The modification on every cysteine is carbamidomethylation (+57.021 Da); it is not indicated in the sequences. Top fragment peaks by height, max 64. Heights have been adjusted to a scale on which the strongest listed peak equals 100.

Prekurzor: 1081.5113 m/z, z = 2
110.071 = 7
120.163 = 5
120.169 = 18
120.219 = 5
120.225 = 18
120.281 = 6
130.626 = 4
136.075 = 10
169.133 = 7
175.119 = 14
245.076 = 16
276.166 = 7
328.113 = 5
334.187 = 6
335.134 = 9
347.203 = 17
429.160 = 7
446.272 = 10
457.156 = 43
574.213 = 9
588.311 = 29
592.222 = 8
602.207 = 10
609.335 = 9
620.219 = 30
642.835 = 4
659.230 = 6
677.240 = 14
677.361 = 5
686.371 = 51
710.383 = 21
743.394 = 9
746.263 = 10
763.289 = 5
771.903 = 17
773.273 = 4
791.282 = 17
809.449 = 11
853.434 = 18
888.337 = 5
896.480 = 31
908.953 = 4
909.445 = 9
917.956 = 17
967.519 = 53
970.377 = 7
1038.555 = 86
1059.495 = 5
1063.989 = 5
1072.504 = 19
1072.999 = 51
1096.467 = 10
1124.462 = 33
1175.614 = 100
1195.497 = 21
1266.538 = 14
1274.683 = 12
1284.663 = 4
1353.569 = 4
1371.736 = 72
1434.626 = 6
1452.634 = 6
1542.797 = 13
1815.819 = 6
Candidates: {"[-17.0265]-QTDEYGNPVHAASVTYVATR": "almost certain"}
Modifications: cyclisation to pyroglutamate on the N-terminus; Theoretical neutral mass: 2161.0076 Da; Error: +0.2 ppm
Annotated peaks: 175.119 y1, 276.166 y2, 347.203 y3, 446.272 y4, 609.335 y5, 710.383 y6, 809.449 y7, 896.480 y8, 967.519 y9, 1038.555 y10, 1175.614 y11, 588.311 y11^2+, 1274.683 y12, 1371.736 y13, 686.371 y13^2+, 743.394 y14^2+, 1542.797 y15, 771.903 y15^2+, 853.434 y16^2+, 917.956 y17^2+, 328.113 b3, 457.156 b4, 620.219 b5, 677.240 b6, 791.282 b7, 888.337 b8, 1124.462 b10, 1195.497 b11, 1266.538 b12, 1353.569 b13, 1452.634 b14, 1815.819 b17, 677.361 y13-H2O^2+, 908.953 y17-H2O^2+, 909.445 y17-NH3^2+, 602.207 b5-H2O, 659.230 b6-H2O, 773.273 b7-H2O, 970.377 b9-NH3, 1434.626 b14-H2O, 429.160 a4, 592.222 a5, 763.289 a7, 1096.467 a10, 1072.504 p-H2O^2+, 1072.999 p-NH3^2+, 245.076 internal-DE, 334.187 internal-PVH, 335.134 internal-YGN, 110.071 H immonium, 136.075 Y immonium

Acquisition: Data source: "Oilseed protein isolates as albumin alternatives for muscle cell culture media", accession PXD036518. Sample conditions: organism: Glycine max; material: soybean protein isolate; extract: alkaline extraction, acid precipitation, soluble at pH 7.2, ultrafiltration 3 kDa. The proteins underwent trypsin digestion. Instrument = Orbitrap Exploris 480; fragmentation = HCD.